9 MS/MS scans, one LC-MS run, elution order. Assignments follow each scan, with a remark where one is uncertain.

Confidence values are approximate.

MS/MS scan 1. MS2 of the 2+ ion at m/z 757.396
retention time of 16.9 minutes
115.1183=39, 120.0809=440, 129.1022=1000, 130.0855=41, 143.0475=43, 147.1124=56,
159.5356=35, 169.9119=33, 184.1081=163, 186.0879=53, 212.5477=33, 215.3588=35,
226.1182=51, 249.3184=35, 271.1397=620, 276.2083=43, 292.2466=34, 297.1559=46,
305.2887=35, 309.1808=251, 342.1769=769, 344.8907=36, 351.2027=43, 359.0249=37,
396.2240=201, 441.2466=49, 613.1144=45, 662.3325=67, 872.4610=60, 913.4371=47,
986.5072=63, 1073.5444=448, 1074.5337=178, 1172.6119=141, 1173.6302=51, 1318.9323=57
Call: [+57.0215]-VNAVSGGPIDTDALK, probability 75%
Observed mass: 1512.777 Da
Assignments:
129.1022 a1+
130.0855 y1-NH3+
147.1124 y1+
186.0879 int(NA)
271.1397 b2+
342.1769 b3+
441.2466 b4+
662.3325 y6+
872.4610 y8+
986.5072 y10+
1073.5444 y11+
1172.6119 y12+

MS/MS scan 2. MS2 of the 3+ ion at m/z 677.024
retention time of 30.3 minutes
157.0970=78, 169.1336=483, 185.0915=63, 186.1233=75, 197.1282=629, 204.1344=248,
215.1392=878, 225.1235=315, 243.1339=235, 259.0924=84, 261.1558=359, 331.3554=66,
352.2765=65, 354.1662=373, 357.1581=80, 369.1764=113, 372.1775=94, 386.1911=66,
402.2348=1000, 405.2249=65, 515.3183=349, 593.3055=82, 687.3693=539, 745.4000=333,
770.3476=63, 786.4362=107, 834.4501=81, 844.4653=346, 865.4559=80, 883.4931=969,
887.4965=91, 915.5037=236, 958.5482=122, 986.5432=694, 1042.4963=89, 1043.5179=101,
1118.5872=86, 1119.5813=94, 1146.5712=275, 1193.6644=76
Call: none found
Observed mass: 2028.050 Da

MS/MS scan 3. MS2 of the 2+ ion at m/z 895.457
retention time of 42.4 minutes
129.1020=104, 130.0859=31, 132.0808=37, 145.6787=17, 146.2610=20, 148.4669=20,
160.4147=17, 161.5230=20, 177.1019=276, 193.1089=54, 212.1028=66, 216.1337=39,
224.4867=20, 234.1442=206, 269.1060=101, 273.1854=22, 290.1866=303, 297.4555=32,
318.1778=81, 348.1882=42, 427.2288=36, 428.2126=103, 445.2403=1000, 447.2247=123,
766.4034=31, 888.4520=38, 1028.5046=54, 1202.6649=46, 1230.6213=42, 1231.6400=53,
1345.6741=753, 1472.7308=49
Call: [+57.0215]-FIELANRDTIDPNSK, probability 40%
Observed mass: 1788.899 Da
Assignments:
129.1020 y1-H2O+
130.0859 y1-NH3+
177.1019 a1+
212.1028 int(PN)
216.1337 y2-H2O+
234.1442 y2+
290.1866 a2+
318.1778 b2+
348.1882 y3+
427.2288 y4-H2O+
428.2126 y4-NH3+
445.2403 y4+
447.2247 b3+
1028.5046 y9-NH3+
1230.6213 y11+
1345.6741 b11+
1472.7308 y13+

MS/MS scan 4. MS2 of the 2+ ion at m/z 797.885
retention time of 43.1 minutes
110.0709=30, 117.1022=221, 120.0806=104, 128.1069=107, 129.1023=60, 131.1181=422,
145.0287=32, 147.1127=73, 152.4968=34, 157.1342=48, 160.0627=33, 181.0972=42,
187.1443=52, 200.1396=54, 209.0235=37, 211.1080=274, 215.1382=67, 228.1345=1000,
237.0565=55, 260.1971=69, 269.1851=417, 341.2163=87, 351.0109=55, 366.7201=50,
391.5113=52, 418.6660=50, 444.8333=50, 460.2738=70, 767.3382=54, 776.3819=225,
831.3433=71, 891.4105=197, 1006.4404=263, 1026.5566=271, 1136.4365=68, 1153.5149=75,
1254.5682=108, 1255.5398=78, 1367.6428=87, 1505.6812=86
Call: VQITFDN[+0.9840]NSDAEIK, probability 98%
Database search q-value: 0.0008 | Observed mass: 1593.755 Da | Residues whose order the peaks leave open: V1-Q2, N8-D10, A11-E12
Assignments:
120.0806 F immonium
129.1023 y1-H2O+
147.1127 y1+
187.1443 int(IT-CO)
200.1396 a2+
211.1080 b2-NH3+
215.1382 int(IT)
228.1345 b2+
260.1971 y2+
341.2163 b3+
460.2738 y4+
776.3819 y7+
891.4105 y8+
1006.4404 y9+
1153.5149 y10+
1254.5682 y11+
1367.6428 y12+

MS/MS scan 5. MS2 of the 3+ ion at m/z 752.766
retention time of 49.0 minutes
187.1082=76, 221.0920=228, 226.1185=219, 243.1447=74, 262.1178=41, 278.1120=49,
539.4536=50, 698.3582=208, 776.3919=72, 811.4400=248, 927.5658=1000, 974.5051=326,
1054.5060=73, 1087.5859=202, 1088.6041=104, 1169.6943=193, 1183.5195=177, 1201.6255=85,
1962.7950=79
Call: [+57.0215]-RIEAGNIYINKPTTGAIVLR, probability 25% or RIE[+57.0215]AGNIYINKPTTGAIVLR, probability 10%
The site of the modification is ambiguous.
Observed mass: 2255.276 Da
Assignments (best match):
243.1447 int(NK)
698.3582 b6+
811.4400 b7+
927.5658 y9+
974.5051 b8+
1087.5859 b9+
1169.6943 y11+
1201.6255 b10+

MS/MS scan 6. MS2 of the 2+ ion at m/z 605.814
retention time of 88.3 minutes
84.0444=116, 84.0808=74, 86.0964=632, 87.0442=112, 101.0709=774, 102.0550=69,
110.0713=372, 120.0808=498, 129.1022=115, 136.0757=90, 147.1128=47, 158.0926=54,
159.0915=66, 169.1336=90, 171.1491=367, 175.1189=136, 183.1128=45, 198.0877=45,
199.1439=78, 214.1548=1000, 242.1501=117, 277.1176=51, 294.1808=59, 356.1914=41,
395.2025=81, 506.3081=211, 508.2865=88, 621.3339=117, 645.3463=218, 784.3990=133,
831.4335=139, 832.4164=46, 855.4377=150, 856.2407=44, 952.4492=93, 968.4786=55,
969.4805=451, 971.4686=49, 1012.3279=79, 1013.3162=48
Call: [+57.0215]-ALNAYDIAFR, probability 65%
Observed mass: 1209.613 Da
Assignments:
86.0964 L/I immonium
101.0709 a1+
120.0808 F immonium
136.0757 Y immonium
158.0926 y1-NH3+
175.1189 y1+
214.1548 a2+
242.1501 b2+
356.1914 b3+
506.3081 y4+
621.3339 y5+
784.3990 y6+
855.4377 y7+
952.4492 y8-NH3+
969.4805 y8+

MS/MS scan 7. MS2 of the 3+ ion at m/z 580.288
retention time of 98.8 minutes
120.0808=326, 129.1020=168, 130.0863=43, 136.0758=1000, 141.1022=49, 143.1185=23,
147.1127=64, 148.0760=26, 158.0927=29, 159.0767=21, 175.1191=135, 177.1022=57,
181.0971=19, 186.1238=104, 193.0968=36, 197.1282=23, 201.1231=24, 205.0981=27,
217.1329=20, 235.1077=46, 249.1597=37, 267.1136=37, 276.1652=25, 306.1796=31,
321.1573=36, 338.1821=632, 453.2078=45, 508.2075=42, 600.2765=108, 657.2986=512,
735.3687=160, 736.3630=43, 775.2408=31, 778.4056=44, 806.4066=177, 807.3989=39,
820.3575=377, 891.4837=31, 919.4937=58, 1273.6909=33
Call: [+57.0215]-KIGYTDALYGFDYR, probability 60% or K[+57.0215]IGYTDALYGFDYR, probability 10% or KIGYTD[+57.0215]ALYGFDYR, probability 10%
The site of the modification is ambiguous.
Observed mass: 1737.842 Da
Assignments (best match):
120.0808 F immonium
136.0758 Y immonium
141.1022 b2-H2O++
158.0927 y1-NH3+
175.1191 y1+
177.1022 int(GF-CO)
186.1238 b1+
205.0981 int(GF)
321.1573 y2-NH3+
338.1821 y2+
453.2078 y3+
600.2765 y4+
657.2986 y5+
735.3687 b6+
778.4056 a7+
806.4066 b7+
820.3575 y6+
919.4937 b8+

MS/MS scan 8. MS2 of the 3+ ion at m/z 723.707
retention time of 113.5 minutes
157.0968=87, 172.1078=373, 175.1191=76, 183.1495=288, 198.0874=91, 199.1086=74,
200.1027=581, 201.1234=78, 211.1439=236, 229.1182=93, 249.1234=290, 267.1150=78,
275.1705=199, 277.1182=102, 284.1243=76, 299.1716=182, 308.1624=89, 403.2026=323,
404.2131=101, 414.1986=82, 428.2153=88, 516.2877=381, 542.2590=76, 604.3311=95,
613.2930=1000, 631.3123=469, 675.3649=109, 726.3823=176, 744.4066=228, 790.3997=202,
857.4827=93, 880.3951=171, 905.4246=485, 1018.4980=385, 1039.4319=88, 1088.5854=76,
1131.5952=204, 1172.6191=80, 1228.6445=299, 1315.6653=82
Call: [+57.0215]-AAVENAIQSPLLDDASIEGAK, probability 75%
Observed mass: 2168.099 Da
Assignments:
172.1078 a2+
183.1495 int(PL-CO)
200.1027 b2+
201.1234 y2-NH3+
211.1439 int(PL)
229.1182 int(VE)
275.1705 y3+
299.1716 b3+
404.2131 y4+
414.1986 int(AVEN)
428.2153 b4+
542.2590 b5+
604.3311 y6+
613.2930 b6+
675.3649 y7+
726.3823 b7+
790.3997 y8+
905.4246 y9+
1018.4980 y10+
1131.5952 y11+
1228.6445 y12+
1315.6653 y13+

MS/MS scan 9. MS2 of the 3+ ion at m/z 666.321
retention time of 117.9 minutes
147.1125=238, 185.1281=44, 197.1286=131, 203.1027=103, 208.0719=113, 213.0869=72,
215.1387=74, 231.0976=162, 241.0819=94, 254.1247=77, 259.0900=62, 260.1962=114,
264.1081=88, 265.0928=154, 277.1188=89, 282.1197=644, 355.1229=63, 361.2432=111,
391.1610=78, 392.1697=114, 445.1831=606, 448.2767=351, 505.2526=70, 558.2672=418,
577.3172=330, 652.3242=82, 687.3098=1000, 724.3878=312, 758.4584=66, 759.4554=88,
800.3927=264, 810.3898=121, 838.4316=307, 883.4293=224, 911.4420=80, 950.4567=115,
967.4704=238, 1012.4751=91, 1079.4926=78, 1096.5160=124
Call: [+57.0215]-SHYIELTEENFESTIK, probability 65% or SH[+57.0215]YIELTEENFESTIK, probability 10%
The site of the modification is ambiguous.
Observed mass: 1995.941 Da
Assignments (best match):
147.1125 y1+
197.1286 int(LT-H2O)
203.1027 int(TE-CO)
213.0869 int(TE-H2O)
215.1387 int(LT)
231.0976 int(TE)
241.0819 int(EE-H2O)
254.1247 a2+
259.0900 int(EE)
260.1962 y2+
264.1081 b2-H2O+
277.1188 int(FE)
282.1197 b2+
361.2432 y3+
391.1610 int(ENF)
445.1831 b3+
448.2767 y4+
558.2672 b4+
577.3172 y5+
687.3098 b5+
724.3878 y6+
800.3927 b6+
838.4316 y7+
883.4293 b7-H2O+
967.4704 y8+
1012.4751 b8-H2O+
1079.4926 y9-NH3+
1096.5160 y9+

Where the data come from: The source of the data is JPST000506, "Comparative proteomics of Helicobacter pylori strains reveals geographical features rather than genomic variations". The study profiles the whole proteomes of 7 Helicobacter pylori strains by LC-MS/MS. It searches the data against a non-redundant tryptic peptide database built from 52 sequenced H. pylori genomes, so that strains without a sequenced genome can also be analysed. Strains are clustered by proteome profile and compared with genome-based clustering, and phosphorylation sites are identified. The sample: organism: Helicobacter pylori. Peptides were produced with trypsin as the protease.